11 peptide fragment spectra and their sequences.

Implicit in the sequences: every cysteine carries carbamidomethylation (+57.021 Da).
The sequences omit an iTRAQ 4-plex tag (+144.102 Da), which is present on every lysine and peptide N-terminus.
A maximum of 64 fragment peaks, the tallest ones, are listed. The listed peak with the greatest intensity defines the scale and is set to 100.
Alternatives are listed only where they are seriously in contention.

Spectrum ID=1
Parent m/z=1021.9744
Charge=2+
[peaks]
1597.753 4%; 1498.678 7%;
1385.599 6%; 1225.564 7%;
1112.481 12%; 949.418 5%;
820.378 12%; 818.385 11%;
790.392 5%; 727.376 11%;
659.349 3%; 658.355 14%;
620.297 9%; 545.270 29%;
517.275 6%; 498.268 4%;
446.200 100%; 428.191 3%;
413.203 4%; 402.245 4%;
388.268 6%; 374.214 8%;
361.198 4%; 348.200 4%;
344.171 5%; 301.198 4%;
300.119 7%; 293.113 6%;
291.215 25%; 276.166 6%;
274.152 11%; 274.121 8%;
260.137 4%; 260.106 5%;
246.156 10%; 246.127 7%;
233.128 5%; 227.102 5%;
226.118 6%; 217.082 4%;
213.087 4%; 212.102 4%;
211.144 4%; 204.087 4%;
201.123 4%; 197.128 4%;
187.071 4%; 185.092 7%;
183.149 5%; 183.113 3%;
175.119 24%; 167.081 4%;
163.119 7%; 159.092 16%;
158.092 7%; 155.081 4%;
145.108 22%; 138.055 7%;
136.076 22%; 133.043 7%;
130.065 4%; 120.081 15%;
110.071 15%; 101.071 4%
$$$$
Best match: EGDVLCIYEAEMQWR (0.99)
Modifications: only the fixed ones
Calculated monoisotopic mass: 2041.9359 Da
Source protein: NADH dehydrogenase [ubiquinone] 1 beta subcomplex subunit 10 (Ndufb10, Q9DCS9)
Protein positions: 79-93
Peak identities:
m/z 101.071: Q immonium
m/z 133.043: C(cam) immonium
m/z 136.076: Y immonium
m/z 145.108: cleaved tag
m/z 158.092: y1-NH3
m/z 159.092: W immonium
m/z 175.119: y1
m/z 246.127: internal-LC-CO
m/z 246.156: a1
m/z 260.106: internal-MQ
m/z 274.121: internal-LC
m/z 274.152: b1
m/z 293.113: internal-YE
m/z 344.171: y2-NH3
m/z 361.198: y2
m/z 428.191: b3-H2O
m/z 446.200: b3
m/z 517.275: a4
m/z 545.270: b4
m/z 620.297: y4
m/z 658.355: b5
m/z 790.392: a6
m/z 818.385: b6
m/z 820.378: y6
m/z 949.418: y7
m/z 1112.481: y8
m/z 1225.564: y9
m/z 1385.599: y10
m/z 1498.678: y11
m/z 1597.753: y12

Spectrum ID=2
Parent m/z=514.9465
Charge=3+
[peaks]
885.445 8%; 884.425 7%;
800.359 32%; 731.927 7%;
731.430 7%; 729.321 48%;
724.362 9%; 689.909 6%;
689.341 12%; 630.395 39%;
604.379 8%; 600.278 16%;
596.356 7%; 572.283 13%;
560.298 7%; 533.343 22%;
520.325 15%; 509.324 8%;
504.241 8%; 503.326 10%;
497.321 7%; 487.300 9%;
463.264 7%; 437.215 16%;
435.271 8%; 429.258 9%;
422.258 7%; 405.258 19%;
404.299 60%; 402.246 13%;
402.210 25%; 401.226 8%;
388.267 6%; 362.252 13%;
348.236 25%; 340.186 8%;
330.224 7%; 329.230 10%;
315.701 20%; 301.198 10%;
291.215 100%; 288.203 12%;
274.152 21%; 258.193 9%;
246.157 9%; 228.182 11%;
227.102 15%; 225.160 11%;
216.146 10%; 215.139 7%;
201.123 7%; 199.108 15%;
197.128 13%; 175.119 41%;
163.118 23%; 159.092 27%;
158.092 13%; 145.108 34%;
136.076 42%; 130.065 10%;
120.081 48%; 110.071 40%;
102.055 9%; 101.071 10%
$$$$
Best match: EYYEALPELK (0.99)
Modifications: only the fixed ones
Calculated monoisotopic mass: 1541.8221 Da
Source protein: Glycogen phosphorylase, liver form (Pygl, Q9ET01)
Protein positions: 731-740
Peak identities:
m/z 102.055: E immonium
m/z 136.076: Y immonium
m/z 145.108: cleaved tag
m/z 246.157: a1
m/z 274.152: b1
m/z 291.215: y1
m/z 315.701: y4^2
m/z 340.186: internal-LPE
m/z 404.299: y2
m/z 437.215: b2
m/z 533.343: y3
m/z 572.283: a3
m/z 600.278: b3
m/z 630.395: y4
m/z 729.321: b4
m/z 800.359: b5

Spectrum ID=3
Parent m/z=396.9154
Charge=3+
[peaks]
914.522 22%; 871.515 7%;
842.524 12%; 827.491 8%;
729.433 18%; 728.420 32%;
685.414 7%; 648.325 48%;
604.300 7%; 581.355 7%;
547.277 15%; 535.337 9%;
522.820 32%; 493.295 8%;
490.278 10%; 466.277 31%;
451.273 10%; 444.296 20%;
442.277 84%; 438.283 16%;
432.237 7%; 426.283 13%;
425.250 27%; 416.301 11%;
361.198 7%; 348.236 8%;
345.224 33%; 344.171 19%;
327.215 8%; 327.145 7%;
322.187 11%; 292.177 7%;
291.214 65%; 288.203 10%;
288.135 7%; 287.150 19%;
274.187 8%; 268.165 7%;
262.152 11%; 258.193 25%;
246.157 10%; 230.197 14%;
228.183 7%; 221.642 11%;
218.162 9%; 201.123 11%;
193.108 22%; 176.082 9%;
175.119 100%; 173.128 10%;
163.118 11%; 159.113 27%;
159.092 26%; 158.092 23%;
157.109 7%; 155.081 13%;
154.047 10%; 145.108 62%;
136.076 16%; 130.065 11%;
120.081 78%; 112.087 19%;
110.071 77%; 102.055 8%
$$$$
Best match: ISVFRPGLR (0.99)
Modifications: only the fixed ones
Calculated monoisotopic mass: 1187.7261 Da
Source protein: Single-stranded DNA-binding protein, mitochondrial (Ssbp1, Q9CYR0)
Protein positions: 87-95
Peak identities:
m/z 112.087: R-NH3 immonium
m/z 120.081: F immonium
m/z 145.108: cleaved tag
m/z 155.081: internal-PG
m/z 157.109: y1-H2O
m/z 158.092: y1-NH3
m/z 175.119: y1
m/z 221.642: y4^2
m/z 230.197: a1
m/z 258.193: b1
m/z 268.165: internal-PGL
m/z 288.203: y2
m/z 327.215: b2-H2O
m/z 345.224: b2
m/z 416.301: a3
m/z 425.250: y4-NH3
m/z 426.283: b3-H2O
m/z 442.277: y4
m/z 444.296: b3
m/z 451.273: b7^2
m/z 466.277: y8^2
m/z 490.278: internal-SVFR
m/z 581.355: y5-NH3
m/z 728.420: y6-NH3
m/z 827.491: b6-NH3
m/z 914.522: y8-NH3

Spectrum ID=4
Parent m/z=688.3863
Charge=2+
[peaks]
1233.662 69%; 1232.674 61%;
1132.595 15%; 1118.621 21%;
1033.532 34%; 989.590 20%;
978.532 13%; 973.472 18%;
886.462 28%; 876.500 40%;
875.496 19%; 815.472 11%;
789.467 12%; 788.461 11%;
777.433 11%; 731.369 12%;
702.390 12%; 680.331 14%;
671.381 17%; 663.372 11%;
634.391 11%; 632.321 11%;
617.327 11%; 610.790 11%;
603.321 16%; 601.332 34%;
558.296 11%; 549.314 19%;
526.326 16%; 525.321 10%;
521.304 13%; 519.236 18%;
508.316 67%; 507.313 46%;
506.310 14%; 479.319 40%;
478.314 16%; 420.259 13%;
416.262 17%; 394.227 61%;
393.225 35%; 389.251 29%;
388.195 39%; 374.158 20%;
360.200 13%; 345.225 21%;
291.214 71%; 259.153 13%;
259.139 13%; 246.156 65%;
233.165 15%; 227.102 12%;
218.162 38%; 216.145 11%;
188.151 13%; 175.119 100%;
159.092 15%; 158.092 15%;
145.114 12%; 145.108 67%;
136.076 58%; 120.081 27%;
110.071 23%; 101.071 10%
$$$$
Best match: NELSGALTGLTR (0.99)
Modifications: only the fixed ones
Calculated monoisotopic mass: 1374.7589 Da
Source protein: Threonine--tRNA ligase 1, cytoplasmic (Tars1, Q9D0R2)
Protein positions: 442-453
Peak identities:
m/z 145.108: cleaved tag
m/z 158.092: y1-NH3
m/z 175.119: y1
m/z 259.139: y2-NH3
m/z 259.153: b1
m/z 360.200: a2
m/z 388.195: b2
m/z 389.251: y3
m/z 788.461: y8
m/z 875.496: y9

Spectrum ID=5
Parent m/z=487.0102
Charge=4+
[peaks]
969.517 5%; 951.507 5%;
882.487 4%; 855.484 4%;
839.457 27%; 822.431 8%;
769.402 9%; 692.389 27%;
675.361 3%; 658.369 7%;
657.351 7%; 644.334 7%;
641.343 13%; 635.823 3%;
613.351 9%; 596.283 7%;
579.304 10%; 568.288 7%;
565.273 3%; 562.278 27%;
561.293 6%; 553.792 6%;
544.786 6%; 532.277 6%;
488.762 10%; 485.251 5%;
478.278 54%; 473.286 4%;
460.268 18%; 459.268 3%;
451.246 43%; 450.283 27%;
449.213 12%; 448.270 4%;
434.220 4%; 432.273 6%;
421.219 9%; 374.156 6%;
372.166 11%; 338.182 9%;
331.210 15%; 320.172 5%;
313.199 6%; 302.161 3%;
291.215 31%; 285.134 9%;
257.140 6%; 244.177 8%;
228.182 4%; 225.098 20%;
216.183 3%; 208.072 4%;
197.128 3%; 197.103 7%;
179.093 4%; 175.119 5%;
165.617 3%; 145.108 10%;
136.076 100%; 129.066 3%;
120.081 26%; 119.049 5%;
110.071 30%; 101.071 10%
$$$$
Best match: VSFYQLSHFLQCK (0.99)
Modifications: only the fixed ones
Calculated monoisotopic mass: 1944.0171 Da
Source protein: Sarcoplasmic/endoplasmic reticulum calcium ATPase 2 (Atp2a2, O55143)
Protein positions: 864-876
Peak identities:
m/z 101.071: Q immonium
m/z 110.071: H immonium
m/z 120.081: F immonium
m/z 136.076: Y immonium
m/z 145.108: cleaved tag
m/z 197.103: internal-SH-CO
m/z 216.183: a1
m/z 225.098: internal-SH
m/z 244.177: b1
m/z 257.140: internal-HF-CO
m/z 285.134: internal-HF
m/z 291.215: y1
m/z 313.199: b2-H2O
m/z 331.210: b2
m/z 338.182: y4-NH3^2
m/z 372.166: internal-SHF
m/z 434.220: y2-NH3
m/z 450.283: a3
m/z 451.246: y2
m/z 460.268: b3-H2O
m/z 478.278: b3
m/z 485.251: internal-LSHF
m/z 488.762: y6^2
m/z 532.277: y7^2
m/z 544.786: b8-H2O^2
m/z 553.792: b8^2
m/z 561.293: y3-H2O
m/z 562.278: y3-NH3
m/z 579.304: y3
m/z 613.351: a4
m/z 641.343: b4
m/z 644.334: y9-NH3^2
m/z 675.361: y4-NH3
m/z 692.389: y4
m/z 769.402: b5
m/z 822.431: y5-NH3
m/z 839.457: y5
m/z 882.487: b6
m/z 951.507: b7-H2O
m/z 969.517: b7

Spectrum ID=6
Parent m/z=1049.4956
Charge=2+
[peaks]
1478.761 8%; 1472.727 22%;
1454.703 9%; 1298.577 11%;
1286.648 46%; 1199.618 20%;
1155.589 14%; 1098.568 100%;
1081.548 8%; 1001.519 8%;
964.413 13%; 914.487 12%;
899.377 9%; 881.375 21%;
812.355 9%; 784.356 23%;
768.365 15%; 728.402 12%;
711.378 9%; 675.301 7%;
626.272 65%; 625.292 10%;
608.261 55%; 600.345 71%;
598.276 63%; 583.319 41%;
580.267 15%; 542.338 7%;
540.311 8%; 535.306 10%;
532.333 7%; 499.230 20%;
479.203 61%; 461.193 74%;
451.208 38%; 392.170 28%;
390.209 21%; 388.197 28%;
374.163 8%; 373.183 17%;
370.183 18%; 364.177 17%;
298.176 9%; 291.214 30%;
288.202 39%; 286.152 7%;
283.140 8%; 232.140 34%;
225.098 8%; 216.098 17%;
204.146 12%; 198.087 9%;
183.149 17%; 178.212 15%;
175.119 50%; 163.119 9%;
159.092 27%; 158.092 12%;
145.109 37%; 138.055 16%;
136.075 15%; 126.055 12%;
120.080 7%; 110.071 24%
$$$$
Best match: SCSFWSTPSWQPISQR (0.99)
Modifications: only the fixed ones
Calculated monoisotopic mass: 2096.9860 Da
Source protein: Membrane-spanning 4-domains, subfamily A, member 14 (Ms4a14, A0A087WSD2)
Protein positions: 1034-1049
Peak identities:
m/z 120.080: F immonium
m/z 145.109: cleaved tag
m/z 158.092: y1-NH3
m/z 159.092: W immonium
m/z 175.119: y1
m/z 198.087: internal-SQ-H2O
m/z 204.146: a1
m/z 216.098: internal-SQ
m/z 232.140: b1
m/z 286.152: y2-NH3
m/z 298.176: internal-PIS
m/z 364.177: a2
m/z 373.183: y3-NH3
m/z 374.163: b2-H2O
m/z 390.209: y3
m/z 392.170: b2
m/z 451.208: a3
m/z 461.193: b3-H2O
m/z 479.203: b3
m/z 499.230: internal-PSWQ
m/z 583.319: y5-NH3
m/z 598.276: a4
m/z 600.345: y5
m/z 608.261: b4-H2O
m/z 626.272: b4
m/z 711.378: y6-NH3
m/z 728.402: y6
m/z 784.356: a5
m/z 812.355: b5
m/z 881.375: b6-H2O
m/z 899.377: b6
m/z 914.487: y7
m/z 1001.519: y8
m/z 1081.548: y9-NH3
m/z 1098.568: y9
m/z 1199.618: y10
m/z 1286.648: y11
m/z 1454.703: y12-H2O
m/z 1472.727: y12

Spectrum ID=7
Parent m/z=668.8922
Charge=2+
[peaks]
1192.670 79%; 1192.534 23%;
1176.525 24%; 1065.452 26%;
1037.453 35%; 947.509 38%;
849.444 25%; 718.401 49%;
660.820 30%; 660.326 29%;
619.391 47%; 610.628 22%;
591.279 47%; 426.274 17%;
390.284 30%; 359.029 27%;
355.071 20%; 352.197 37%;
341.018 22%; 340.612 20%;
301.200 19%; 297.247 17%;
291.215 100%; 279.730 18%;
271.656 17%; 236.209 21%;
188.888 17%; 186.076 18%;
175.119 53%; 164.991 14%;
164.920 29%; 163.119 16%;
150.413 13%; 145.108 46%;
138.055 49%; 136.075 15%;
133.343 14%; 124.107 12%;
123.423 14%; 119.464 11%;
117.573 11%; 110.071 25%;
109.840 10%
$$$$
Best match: AKDDTQVK (0.95)
Modifications: only the fixed ones
Calculated monoisotopic mass: 1335.7723 Da
Source protein: UDP-glucose:glycoprotein glucosyltransferase 1 (Uggt1, Q6P5E4)
Protein positions: 257-264
Peak identities:
m/z 145.108: cleaved tag
m/z 291.215: y1
m/z 390.284: y2
m/z 619.391: y4
m/z 718.401: b4
m/z 849.444: y6
m/z 947.509: b6

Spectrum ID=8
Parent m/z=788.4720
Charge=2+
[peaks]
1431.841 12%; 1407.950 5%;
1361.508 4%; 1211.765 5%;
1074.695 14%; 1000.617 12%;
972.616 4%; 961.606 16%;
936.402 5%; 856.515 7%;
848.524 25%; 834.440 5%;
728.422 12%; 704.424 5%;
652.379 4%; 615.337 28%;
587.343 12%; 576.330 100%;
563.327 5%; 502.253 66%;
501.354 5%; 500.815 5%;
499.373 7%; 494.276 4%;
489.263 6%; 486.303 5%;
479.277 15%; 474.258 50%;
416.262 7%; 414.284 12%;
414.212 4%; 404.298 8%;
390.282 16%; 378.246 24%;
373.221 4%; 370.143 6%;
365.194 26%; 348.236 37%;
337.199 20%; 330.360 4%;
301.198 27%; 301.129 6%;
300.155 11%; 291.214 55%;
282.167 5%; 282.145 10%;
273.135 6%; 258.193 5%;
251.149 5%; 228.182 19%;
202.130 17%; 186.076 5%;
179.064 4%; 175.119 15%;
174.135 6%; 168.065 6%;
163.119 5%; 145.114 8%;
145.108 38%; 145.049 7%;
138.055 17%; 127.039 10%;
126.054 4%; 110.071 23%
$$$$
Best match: GYHLLKPMGK (0.99)
Modifications: only the fixed ones
Calculated monoisotopic mass: 1574.9332 Da
Source protein: Synaptic vesicle membrane protein VAT-1 homolog (Vat1, Q62465)
Protein positions: 285-294
Peak identities:
m/z 110.071: H immonium
m/z 145.108: cleaved tag
m/z 174.135: a1
m/z 202.130: b1
m/z 251.149: internal-HL
m/z 273.135: internal-YH-CO
m/z 291.214: y1
m/z 301.129: internal-YH
m/z 337.199: a2
m/z 348.236: y2
m/z 365.194: b2
m/z 414.212: internal-YHL
m/z 474.258: a3
m/z 479.277: y3
m/z 499.373: internal-LLK
m/z 500.815: b6^2
m/z 502.253: b3
m/z 576.330: y4
m/z 587.343: a4
m/z 615.337: b4
m/z 728.422: b5
m/z 848.524: y5
m/z 961.606: y6
m/z 1000.617: b6
m/z 1074.695: y7

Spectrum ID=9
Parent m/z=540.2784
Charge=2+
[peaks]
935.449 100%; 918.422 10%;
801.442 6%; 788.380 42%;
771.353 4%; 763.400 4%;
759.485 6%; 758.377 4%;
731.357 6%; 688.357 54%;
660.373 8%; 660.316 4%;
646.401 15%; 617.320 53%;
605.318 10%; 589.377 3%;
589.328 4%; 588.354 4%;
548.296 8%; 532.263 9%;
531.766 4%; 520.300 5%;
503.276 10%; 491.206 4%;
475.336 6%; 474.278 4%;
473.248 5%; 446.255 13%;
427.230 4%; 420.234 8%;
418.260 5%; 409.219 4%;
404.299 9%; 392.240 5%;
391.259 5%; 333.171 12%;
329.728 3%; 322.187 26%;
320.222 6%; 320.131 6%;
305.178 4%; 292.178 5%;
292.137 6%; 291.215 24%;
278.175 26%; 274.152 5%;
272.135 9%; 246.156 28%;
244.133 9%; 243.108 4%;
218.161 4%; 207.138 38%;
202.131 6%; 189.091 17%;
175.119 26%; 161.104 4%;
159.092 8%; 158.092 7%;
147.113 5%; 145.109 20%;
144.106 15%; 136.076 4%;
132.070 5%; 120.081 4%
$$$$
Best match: FGAQGWNR (0.99)
Modifications: only the fixed ones
Calculated monoisotopic mass: 1078.5430 Da
Source protein: Dynein axonemal heavy chain 17 (Dnah17, Q69Z23)
Protein positions: 4034-4041
Peak identities:
m/z 120.081: F immonium
m/z 145.109: cleaved tag
m/z 158.092: y1-NH3
m/z 159.092: W immonium
m/z 175.119: y1
m/z 272.135: y2-NH3
m/z 292.178: b1
m/z 392.240: a3
m/z 420.234: b3
m/z 520.300: a4
m/z 531.766: p-NH3^2
m/z 532.263: y4
m/z 548.296: b4
m/z 605.318: b5
m/z 660.316: y5
m/z 731.357: y6
m/z 771.353: y7-NH3
m/z 788.380: y7

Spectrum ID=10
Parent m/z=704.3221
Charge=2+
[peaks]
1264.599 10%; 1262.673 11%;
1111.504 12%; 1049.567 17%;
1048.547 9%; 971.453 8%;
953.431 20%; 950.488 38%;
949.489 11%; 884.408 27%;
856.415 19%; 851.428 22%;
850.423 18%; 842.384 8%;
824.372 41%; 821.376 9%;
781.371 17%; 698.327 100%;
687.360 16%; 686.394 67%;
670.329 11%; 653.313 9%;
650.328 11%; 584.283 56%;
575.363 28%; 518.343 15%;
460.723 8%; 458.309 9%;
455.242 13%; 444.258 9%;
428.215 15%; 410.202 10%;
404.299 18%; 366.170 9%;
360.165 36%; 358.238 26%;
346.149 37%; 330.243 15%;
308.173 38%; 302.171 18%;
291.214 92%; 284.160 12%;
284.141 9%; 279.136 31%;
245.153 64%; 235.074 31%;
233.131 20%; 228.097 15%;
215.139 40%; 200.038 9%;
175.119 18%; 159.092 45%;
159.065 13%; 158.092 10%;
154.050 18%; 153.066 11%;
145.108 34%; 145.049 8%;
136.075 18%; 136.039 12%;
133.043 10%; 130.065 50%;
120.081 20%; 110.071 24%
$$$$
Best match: YFENWSASM[+15.9949]I (0.99)
Modifications: oxidation on M9
Calculated monoisotopic mass: 1406.6298 Da
Peak identities:
m/z 120.081: F immonium
m/z 136.075: Y immonium
m/z 145.108: cleaved tag
m/z 159.092: W immonium
m/z 215.139: y2-CH4SO
m/z 279.136: y2
m/z 302.171: y3-CH4SO
m/z 308.173: b1
m/z 366.170: y3
m/z 455.242: b2
m/z 584.283: b3
m/z 670.329: a4
m/z 698.327: b4
m/z 856.415: a5
m/z 884.408: b5
m/z 953.431: b6-H2O
m/z 1111.504: b8-H2O

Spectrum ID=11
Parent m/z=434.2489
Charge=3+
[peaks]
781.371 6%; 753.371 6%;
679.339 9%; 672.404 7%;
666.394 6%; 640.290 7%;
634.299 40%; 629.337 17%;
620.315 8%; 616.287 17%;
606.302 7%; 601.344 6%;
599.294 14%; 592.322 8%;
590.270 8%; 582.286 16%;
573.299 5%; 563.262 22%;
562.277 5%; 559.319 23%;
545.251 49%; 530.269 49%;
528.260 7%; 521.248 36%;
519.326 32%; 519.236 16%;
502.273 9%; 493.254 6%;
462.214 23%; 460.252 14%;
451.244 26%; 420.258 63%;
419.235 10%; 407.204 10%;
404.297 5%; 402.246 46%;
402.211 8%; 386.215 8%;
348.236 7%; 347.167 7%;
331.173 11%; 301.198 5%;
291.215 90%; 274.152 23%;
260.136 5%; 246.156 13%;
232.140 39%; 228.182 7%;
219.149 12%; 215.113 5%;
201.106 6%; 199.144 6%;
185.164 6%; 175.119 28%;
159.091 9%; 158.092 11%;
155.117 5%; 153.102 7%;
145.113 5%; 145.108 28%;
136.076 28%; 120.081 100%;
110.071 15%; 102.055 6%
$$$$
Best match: AEGQVLVLDGR (0.98)
Modifications: only the fixed ones
Calculated monoisotopic mass: 1299.7268 Da
Source protein: Large ribosomal subunit protein uL13 (Rpl13a, P19253)
Protein positions: 2-12
Peak identities:
m/z 102.055: E immonium
m/z 145.108: cleaved tag
m/z 158.092: y1-NH3
m/z 175.119: y1
m/z 215.113: y2-NH3
m/z 232.140: y2
m/z 347.167: y3
m/z 402.211: b3
m/z 460.252: y4
m/z 502.273: a4
m/z 530.269: b4
m/z 559.319: y5
m/z 601.344: a5
m/z 629.337: b5
m/z 672.404: y6

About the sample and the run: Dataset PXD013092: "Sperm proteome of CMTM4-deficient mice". The analysed material came from Mus musculus. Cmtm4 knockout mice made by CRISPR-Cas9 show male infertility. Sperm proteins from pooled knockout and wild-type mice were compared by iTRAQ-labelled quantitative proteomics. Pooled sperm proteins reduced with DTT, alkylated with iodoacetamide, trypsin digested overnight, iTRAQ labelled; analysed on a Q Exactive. Recorded for this sample: material: sperm; itraq mix: Cmtm4 knockout and wild type. Digestion enzyme: trypsin. What were the spectra measured on? Q Exactive.